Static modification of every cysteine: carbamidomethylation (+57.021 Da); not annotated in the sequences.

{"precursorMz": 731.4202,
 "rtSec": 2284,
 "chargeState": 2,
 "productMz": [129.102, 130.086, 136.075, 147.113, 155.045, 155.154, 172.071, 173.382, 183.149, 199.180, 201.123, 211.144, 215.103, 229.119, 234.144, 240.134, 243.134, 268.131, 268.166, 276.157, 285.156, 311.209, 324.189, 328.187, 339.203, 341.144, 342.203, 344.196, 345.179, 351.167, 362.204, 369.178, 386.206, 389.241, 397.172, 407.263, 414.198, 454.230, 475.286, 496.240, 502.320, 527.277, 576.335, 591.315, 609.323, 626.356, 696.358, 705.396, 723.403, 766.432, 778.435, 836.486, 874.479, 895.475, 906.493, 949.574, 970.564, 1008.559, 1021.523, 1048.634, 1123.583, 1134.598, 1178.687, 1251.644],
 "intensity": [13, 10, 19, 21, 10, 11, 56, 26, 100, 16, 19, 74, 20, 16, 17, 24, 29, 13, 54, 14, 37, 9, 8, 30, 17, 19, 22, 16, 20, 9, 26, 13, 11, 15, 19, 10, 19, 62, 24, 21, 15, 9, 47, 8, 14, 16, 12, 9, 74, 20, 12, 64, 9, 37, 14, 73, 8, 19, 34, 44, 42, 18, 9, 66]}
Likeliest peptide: GNLEVLLFTLQSK
Confidence: likely, 80%
Other possibilities: GNLEVLLFTIQSK (long shot, 15%)
I/L variants: identical fragment masses.
Interpreted peaks (best match): y1 147.11, y2 234.14, y3 362.20, y4 475.29, y5 576.34, y6 723.40, y7 836.49, y8 949.57, y9 1048.63, b2 172.07, b3 285.16, b4 414.20, b6 626.36, y1-H2O 129.10, y1-NH3 130.09, y3-H2O 344.20, y3-NH3 345.18, y6-H2O 705.40, b2-NH3 155.05, b3-NH3 268.13, b4-NH3 397.17, b5-NH3 496.24, b6-NH3 609.32, a4 386.21, LEV-H2O internal 324.19, LEV internal 342.20

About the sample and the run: The sample is from Acyrthosiphon pisum. Radulae dissected from frozen animals, trypsin digestion, label-free LC-MS/MS on an LTQ Orbitrap Velos. Sample conditions: material: radula. The protease used was trypsin. Data were collected with HCD fragmentation on LTQ Orbitrap Velos.